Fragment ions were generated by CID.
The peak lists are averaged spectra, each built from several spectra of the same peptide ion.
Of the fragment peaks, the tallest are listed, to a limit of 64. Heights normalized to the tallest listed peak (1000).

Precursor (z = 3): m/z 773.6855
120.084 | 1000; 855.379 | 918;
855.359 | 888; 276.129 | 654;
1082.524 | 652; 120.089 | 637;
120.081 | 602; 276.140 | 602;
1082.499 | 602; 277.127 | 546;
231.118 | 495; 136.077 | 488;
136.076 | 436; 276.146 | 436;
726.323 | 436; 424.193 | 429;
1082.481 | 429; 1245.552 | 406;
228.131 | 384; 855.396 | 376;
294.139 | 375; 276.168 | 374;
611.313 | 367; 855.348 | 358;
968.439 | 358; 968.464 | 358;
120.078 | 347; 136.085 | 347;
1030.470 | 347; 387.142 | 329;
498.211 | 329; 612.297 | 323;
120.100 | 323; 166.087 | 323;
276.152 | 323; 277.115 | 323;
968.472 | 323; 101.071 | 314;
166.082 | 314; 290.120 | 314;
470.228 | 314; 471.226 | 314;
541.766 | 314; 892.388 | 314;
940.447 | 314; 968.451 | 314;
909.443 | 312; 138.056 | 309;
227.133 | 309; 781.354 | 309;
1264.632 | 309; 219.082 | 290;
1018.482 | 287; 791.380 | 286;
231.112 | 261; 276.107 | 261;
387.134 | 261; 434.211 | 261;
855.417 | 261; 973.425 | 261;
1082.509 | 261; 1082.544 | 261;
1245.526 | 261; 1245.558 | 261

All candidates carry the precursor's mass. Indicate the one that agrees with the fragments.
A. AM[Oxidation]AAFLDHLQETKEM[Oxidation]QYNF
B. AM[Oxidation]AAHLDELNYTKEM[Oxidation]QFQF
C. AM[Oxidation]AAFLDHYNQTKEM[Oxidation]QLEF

Selected: B, AM[Oxidation]AAHLDELNYTKEM[Oxidation]QFQF. Matched b and y ions by option: 3 for A, 13 for B and 5 for C.

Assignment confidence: 0.99
Fragment assignments:
166.087  y1
294.139  y2
973.425  y7
219.082  b2
290.120  b3
498.211  b5
611.313  b6
726.323  b7
855.359  b8
968.451  b9
1082.499  b10
541.766  b10++
1245.558  b11
277.115  y2-NH3
424.193  y3-NH3
781.354  y6-CH4SO
909.443  y7-CH4SO
434.211  b5-CH4SO
791.380  b8-CH4SO
940.447  a9
101.071  immonium Q
120.081  immonium F
136.076  immonium Y